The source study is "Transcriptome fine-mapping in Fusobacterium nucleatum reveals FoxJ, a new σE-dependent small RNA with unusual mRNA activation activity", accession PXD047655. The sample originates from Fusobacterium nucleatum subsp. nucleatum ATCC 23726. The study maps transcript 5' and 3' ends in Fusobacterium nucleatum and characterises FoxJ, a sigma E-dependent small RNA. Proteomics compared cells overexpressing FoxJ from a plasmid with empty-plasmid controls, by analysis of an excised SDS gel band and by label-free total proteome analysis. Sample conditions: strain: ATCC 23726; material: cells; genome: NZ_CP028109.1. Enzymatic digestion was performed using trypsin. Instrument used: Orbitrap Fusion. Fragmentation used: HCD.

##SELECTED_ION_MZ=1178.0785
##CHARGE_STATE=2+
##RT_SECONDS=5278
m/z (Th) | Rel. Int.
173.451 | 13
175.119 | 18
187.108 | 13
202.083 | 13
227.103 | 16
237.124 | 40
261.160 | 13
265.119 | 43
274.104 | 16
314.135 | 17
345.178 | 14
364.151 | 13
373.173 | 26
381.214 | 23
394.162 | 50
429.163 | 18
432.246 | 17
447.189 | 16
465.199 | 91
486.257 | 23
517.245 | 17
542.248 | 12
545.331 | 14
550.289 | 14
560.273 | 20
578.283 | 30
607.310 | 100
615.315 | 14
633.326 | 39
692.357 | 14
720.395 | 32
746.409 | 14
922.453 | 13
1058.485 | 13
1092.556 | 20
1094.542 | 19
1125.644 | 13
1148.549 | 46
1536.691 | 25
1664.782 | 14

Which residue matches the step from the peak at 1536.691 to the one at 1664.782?
The residue mass of lysine (K) is 128.095, which matches the gap of 128.091.

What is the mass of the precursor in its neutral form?
The expression (m/z − 1.00728) × 2 evaluates to 2354.142 Da.

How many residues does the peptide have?
Number of residues: 21.

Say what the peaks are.
internal PE (227.103), a2 (237.124), b2 (265.119), internal PES (314.135), internal YEA (364.151), y3 (381.214), b3 (394.162), internal PESD (429.163), b4-H2O (447.189), b4 (465.199), internal PESDL (542.248), a5 (550.289), b5-H2O (560.273), b5 (578.283), y5 (607.310), y6 (720.395), y8 (922.453), y10 (1148.549), y14 (1536.691), y15 (1664.782)

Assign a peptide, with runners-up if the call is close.
TYEAIIKGEAMPESDLPESFK (99%)